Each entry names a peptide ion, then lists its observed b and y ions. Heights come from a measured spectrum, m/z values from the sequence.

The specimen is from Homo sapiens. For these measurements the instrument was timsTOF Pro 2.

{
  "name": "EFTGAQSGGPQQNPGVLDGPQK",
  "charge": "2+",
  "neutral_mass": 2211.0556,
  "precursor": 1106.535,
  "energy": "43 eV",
  "mz": [372.224, 429.246, 435.187, 506.225, 544.273, 634.283, 657.357, 721.315, 756.425, 778.337, 835.358, 910.499, 1024.542, 1152.601, 1188.528],
  "rel": [49, 96, 21, 100, 49, 96, 94, 74, 49, 26, 23, 92, 49, 47, 23],
  "assignment": ["y3", "y4", "b4", "b5", "y5", "b6", "y6", "b7", "y7", "b8", "b9", "y9", "y10", "y11", "b12"]
}

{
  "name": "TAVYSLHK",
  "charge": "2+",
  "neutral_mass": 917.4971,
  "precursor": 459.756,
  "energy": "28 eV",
  "mz": [272.160, 284.172, 397.256, 435.224, 484.288, 635.340, 647.351, 746.420, 817.457],
  "rel": [4, 68, 22, 18, 55, 10, 97, 100, 19],
  "assignment": ["b3", "y2", "y3", "b4", "y4", "b6", "y5", "y6", "y7"]
}

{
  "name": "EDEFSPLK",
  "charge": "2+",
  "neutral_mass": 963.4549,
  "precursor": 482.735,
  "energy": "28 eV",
  "mz": [245.077, 260.197, 357.250, 444.282, 521.188, 591.350, 608.220, 720.393, 835.420],
  "rel": [18, 15, 51, 100, 15, 56, 3, 27, 16],
  "assignment": ["b2", "y2", "y3", "y4", "b4", "y5", "b5", "y6", "y7"]
}

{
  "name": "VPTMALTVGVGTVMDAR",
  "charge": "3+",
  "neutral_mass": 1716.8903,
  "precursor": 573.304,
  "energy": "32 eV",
  "mz": [246.156, 298.176, 346.673, 361.183, 429.217, 492.223, 500.254, 591.292, 613.338, 692.340, 714.385, 749.361, 813.454, 870.475, 905.451, 1004.519],
  "rel": [100, 21, 50, 42, 19, 76, 41, 46, 30, 26, 33, 62, 20, 37, 31, 10],
  "assignment": ["y2", "b3", "y6^2+", "y3", "b4", "y4", "b5", "y5", "b6", "y6", "b7", "y7", "b8", "b9", "y9", "y10"]
}

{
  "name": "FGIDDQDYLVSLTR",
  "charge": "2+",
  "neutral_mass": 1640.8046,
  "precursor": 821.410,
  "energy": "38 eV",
  "mz": [276.167, 318.181, 389.251, 433.208, 476.283, 548.235, 575.351, 676.294, 688.435, 791.321, 851.499, 954.384, 966.525, 1067.468, 1094.584, 1166.536, 1209.611, 1324.638],
  "rel": [9, 31, 11, 13, 100, 21, 34, 15, 27, 12, 4, 4, 17, 7, 12, 3, 15, 3],
  "assignment": ["y2", "b3", "y3", "b4", "y4", "b5", "y5", "b6", "y6", "b7", "y7", "b8", "y8", "b9", "y9", "b10", "y10", "y11"]
}

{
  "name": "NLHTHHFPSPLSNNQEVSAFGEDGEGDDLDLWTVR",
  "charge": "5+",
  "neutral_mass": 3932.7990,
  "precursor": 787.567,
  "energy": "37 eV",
  "mz": [274.187, 365.193, 375.235, 536.260, 561.314, 674.398, 684.844, 740.359, 741.865, 745.842, 789.425, 862.916, 902.509, 912.408, 927.438, 947.926, 976.972, 1017.536, 1056.006, 1129.541, 1189.585],
  "rel": [50, 21, 35, 24, 100, 18, 78, 40, 16, 19, 19, 16, 38, 32, 36, 36, 17, 19, 18, 47, 23],
  "assignment": ["y2", "b3", "y3", "b9^2+", "y4", "y5", "b12^2+", "b6", "b13^2+", "y13^2+", "y6", "b15^2+", "y7", "y16^2+", "b16^2+", "y17^2+", "b17^2+", "y8", "b19^2+", "b20^2+", "y10"]
}

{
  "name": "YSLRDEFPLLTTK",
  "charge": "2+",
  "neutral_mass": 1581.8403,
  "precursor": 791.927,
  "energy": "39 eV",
  "mz": [248.160, 349.208, 462.292, 520.288, 575.376, 635.315, 672.429, 764.357, 819.497, 911.426, 1121.563, 1234.647],
  "rel": [79, 95, 100, 12, 62, 46, 24, 26, 56, 12, 40, 28],
  "assignment": ["y2", "y3", "y4", "b4", "y5", "b5", "y6", "b6", "y7", "b7", "b9", "b10"]
}

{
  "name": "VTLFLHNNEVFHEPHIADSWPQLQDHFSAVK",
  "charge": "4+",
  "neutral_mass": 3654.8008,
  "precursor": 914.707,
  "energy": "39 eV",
  "mz": [461.276, 466.235, 522.777, 534.777, 635.333, 688.378, 711.419, 726.375, 728.373, 790.896, 803.405, 829.402, 907.952, 921.463, 1000.013, 1038.519, 1044.547, 1101.042],
  "rel": [58, 96, 61, 77, 41, 31, 41, 68, 76, 63, 35, 61, 44, 41, 37, 58, 100, 56],
  "assignment": ["b4", "y8^2+", "y9^2+", "b9^2+", "y11^2+", "y6", "b6", "b12^2+", "y12^2+", "b13^2+", "y7", "y14^2+", "b15^2+", "y16^2+", "b17^2+", "y18^2+", "y9", "b19^2+"]
}

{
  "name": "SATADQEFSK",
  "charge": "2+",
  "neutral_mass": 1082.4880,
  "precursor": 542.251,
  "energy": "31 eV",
  "mz": [234.145, 260.124, 381.213, 510.256, 638.314, 753.341, 824.378, 925.426],
  "rel": [69, 29, 33, 33, 53, 100, 28, 83],
  "assignment": ["y2", "b3", "y3", "y4", "y5", "y6", "y7", "y8"]
}

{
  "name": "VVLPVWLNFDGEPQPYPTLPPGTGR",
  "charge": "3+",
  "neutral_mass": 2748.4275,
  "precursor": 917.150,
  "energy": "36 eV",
  "mz": [232.140, 292.661, 312.228, 390.210, 409.281, 448.253, 487.262, 508.349, 529.785, 578.311, 584.315, 690.867, 694.429, 697.399, 755.388, 798.447, 807.513, 841.413, 895.500, 914.947, 971.968, 1058.563, 1068.624, 1155.616, 1240.672, 1369.715, 1380.727],
  "rel": [37, 75, 83, 40, 23, 71, 24, 38, 35, 91, 83, 95, 23, 37, 44, 20, 27, 35, 100, 19, 14, 16, 7, 25, 24, 18, 7],
  "assignment": ["y2", "y6^2+", "b3", "y4", "b4", "y9^2+", "y5", "b5", "y10^2+", "y11^2+", "y6", "y13^2+", "b6", "y7", "y14^2+", "y8", "b7", "y16^2+", "y9", "y17^2+", "y18^2+", "y10", "b9", "y11", "b11", "b12", "y13"]
}

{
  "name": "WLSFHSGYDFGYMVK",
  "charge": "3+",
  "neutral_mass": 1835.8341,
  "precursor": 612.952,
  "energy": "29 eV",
  "mz": [300.171, 372.691, 377.222, 540.285, 583.763, 597.307, 649.285, 652.292, 725.827, 744.375, 769.343, 825.885, 859.402, 1079.487, 1166.519],
  "rel": [30, 14, 24, 53, 100, 52, 51, 60, 29, 60, 86, 14, 37, 12, 52],
  "assignment": ["b2", "y6^2+", "y3", "y4", "y10^2+", "y5", "b11^2+", "y11^2+", "y12^2+", "y6", "y13^2+", "y14^2+", "y7", "y9", "y10"]
}

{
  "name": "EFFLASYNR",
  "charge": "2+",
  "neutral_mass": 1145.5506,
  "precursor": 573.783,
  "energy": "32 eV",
  "mz": [277.118, 289.162, 424.187, 452.225, 539.257, 610.294, 723.378, 870.447],
  "rel": [55, 40, 39, 67, 76, 62, 100, 13],
  "assignment": ["b2", "y2", "b3", "y3", "y4", "y5", "y6", "y7"]
}